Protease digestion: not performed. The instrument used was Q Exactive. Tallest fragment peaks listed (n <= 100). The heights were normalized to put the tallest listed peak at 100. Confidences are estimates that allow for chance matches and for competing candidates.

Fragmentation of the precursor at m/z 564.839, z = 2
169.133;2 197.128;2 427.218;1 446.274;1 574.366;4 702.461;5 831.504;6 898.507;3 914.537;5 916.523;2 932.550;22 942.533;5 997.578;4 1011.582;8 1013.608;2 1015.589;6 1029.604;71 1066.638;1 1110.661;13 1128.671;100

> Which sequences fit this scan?
VPTEKKRSAL, probability 0.99

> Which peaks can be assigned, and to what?
169.133 is a(2), 197.128 is b(2), 427.218 is b(4), 446.274 is y(4), 574.366 is y(5), 702.461 is y(6), 831.504 is y(7), 914.537 is y(8)-H2O, 932.550 is y(8), 997.578 is b(9), 1029.604 is y(9), 1128.671 is prec

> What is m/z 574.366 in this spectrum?
The peak at m/z 574.366 belongs to y(5), i.e. the last 5 residues (KRSAL), charge 1+.

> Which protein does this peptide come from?
Centriolar and ciliogenesis-associated protein HYLS1 (HYLS1, Q96M11), residues 266 to 275.